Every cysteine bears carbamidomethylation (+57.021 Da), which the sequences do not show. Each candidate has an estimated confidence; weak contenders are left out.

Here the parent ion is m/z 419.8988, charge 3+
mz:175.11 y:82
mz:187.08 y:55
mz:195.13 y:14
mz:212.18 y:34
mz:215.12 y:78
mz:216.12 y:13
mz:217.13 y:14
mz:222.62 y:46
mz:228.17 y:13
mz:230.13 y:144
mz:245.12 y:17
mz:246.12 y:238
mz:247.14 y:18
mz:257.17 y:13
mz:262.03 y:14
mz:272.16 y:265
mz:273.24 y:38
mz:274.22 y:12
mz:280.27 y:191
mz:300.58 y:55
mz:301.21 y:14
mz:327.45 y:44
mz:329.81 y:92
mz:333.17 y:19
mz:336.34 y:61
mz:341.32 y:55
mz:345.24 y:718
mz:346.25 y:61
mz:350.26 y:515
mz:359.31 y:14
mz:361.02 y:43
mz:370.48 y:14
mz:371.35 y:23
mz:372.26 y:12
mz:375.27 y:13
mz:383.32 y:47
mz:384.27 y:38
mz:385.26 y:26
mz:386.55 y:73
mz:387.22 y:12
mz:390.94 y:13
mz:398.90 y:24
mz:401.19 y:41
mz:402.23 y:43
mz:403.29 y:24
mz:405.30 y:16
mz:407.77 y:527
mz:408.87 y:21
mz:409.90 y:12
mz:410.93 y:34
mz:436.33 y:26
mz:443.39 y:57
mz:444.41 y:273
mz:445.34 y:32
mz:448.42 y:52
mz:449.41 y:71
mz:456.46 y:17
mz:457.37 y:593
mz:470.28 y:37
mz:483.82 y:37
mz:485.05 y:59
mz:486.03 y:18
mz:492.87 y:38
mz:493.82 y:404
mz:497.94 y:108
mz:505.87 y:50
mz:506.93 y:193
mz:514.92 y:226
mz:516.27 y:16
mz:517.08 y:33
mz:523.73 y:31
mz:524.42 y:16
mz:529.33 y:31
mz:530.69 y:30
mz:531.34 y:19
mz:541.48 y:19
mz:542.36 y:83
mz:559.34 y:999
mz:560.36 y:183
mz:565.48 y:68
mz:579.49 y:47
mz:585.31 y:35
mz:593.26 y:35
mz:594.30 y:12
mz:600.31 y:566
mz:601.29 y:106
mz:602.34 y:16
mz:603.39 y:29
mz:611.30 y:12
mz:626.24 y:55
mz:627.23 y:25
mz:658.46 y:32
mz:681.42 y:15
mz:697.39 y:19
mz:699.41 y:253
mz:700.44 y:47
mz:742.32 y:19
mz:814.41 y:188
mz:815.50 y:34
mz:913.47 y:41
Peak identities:
y1	175.11
b3	272.16
b6++	280.27
y9+++	329.81
y6++	350.26
b9++	407.77
y8++	443.39
y3	444.41
y3 13C	445.34
y9++	493.82
y10++	529.33
b11++	542.36
b6	559.34
b6 13C	560.36
y6	699.41
y6 13C	700.44
b9	814.41
b9 13C	815.50
Assignment: Q[Deamidated]AATDALAALRR
Assignment confidence: 85%
Also possible: none found
Matched intensity: 45%
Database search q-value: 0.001
Species: Mycobacterium tuberculosis

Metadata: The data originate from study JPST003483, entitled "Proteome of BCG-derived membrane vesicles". The sample was taken from Mycobacterium tuberculosis variant bovis BCG. Sample details: strain: BCG; material: membrane vesicles; extract: SDS-PAGE in-gel tryptic digest. Enzymatic digestion was performed using trypsin. Analysis was carried out on LTQ Orbitrap Velos Pro. Fragments were measured at unit resolution, so match them within 0.5 m/z.